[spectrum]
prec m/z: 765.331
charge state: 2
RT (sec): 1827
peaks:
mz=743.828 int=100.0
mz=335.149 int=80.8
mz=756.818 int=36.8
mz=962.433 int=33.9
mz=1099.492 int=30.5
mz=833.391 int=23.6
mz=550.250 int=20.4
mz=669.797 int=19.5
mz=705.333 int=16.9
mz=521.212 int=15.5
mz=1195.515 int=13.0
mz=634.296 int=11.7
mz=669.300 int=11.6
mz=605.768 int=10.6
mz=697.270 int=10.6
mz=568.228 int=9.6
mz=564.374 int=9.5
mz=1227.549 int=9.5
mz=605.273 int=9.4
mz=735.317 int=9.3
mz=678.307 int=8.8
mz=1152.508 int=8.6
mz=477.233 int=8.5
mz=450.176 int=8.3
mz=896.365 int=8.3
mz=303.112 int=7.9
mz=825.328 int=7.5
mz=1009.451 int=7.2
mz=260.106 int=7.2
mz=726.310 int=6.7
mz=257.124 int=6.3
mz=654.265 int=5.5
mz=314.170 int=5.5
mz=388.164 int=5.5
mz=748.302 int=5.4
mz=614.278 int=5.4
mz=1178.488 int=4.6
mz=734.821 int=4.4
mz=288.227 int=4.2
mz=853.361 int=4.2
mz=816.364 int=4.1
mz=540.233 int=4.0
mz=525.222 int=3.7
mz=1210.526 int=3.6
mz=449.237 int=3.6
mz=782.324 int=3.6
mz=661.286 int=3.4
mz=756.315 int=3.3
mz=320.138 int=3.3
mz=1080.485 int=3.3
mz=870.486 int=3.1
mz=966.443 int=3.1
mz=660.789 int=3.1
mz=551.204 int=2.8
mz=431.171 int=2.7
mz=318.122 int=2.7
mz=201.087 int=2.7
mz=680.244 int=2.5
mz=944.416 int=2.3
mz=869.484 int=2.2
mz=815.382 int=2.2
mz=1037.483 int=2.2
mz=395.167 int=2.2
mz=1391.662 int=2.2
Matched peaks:
| m/z | ion |
|---|---|
| 335.15 | y2 |
| 450.18 | y3 |
| 521.21 | y4 |
| 634.30 | y5 |
| 705.33 | y6 |
| 833.39 | y7 |
| 962.43 | y8 |
| 1099.49 | y9 |
| 550.25 | y9^2+ |
| 1227.55 | y10 |
| 614.28 | y10^2+ |
| 678.31 | y11^2+ |
| 303.11 | b2 |
| 431.17 | b3 |
| 568.23 | b4 |
| 697.27 | b5 |
| 825.33 | b6 |
| 896.37 | b7 |
| 1009.45 | b8 |
| 1080.49 | b9 |
| 1195.52 | b10 |
| 318.12 | y2-NH3 |
| 815.38 | y7-H2O |
| 816.36 | y7-NH3 |
| 944.42 | y8-H2O |
| 1210.53 | y10-NH3 |
| 605.27 | y10-H2O^2+ |
| 605.77 | y10-NH3^2+ |
| 669.30 | y11-H2O^2+ |
| 669.80 | y11-NH3^2+ |
| 551.20 | b4-NH3 |
| 680.24 | b5-NH3 |
| 1178.49 | b10-NH3 |
| 540.23 | a4 |
| 756.82 | precursor-NH3^2+ |
| 257.12 | int. QQ |
| 395.17 | int. QHE |
Suggested sequence: (carb)-MQQHEQALADC(cam)R
Conf.: firm
Modifications: carbamylation on the N-terminus and carbamidomethylation on C11 | Calculated mass: 1528.6511 Da | Intensity explained: 67% | Bonds covered: 10 of 11 | Source protein: E3 ubiquitin-protein ligase CHIP (STUB1, Q9UNE7) | Protein positions: 73-84 | Organism: Homo sapiens | Order not fixed by the main ion series: C11-R12

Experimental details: This sample is of Homo sapiens origin. Conditions of this sample: strain: BT-474; material: cultured breast cancer cells; extract: full proteome, hydrophilic strong anion exchange fractionation; fraction: 9. Protein cleavage by trypsin. Fragmentation was carried out by HCD.